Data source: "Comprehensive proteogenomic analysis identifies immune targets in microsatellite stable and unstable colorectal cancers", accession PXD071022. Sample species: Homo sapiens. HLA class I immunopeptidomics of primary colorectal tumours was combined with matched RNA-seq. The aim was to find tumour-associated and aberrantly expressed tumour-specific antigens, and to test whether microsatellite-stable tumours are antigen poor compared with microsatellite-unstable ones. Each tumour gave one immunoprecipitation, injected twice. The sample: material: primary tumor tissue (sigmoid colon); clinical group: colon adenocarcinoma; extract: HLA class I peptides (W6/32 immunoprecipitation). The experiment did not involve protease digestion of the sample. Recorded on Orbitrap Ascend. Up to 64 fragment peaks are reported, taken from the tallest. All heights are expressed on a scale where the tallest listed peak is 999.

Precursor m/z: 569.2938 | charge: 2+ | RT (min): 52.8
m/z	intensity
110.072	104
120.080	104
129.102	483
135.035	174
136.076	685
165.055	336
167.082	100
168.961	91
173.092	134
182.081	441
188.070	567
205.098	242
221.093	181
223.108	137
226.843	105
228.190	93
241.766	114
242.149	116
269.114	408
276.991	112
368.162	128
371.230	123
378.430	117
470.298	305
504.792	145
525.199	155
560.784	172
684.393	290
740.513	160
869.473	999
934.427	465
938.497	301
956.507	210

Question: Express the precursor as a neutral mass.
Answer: First m/z − 1.00728, then × 2: 1136.573 Da.

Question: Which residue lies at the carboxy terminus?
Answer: Tyrosine (Y)

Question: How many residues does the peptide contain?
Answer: Peptide length = 10 residues.

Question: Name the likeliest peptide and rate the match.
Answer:
#1 KEIVVDGQSY (confidence 99%)

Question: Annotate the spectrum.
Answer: {"b8": 869.473, "imm Y": 136.076, "y1": 182.081, "y2": 269.114, "b4": 470.298, "b9-H2O": 938.497, "b6": 684.393, "b9": 956.507, "parent-NH3(2+)": 560.784, "b3": 371.230}

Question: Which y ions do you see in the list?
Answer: y1 and y2.

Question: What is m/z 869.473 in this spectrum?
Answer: What appears at m/z 869.473 is b8, namely the first 8 residues (KEIVVDGQ), charge 1+.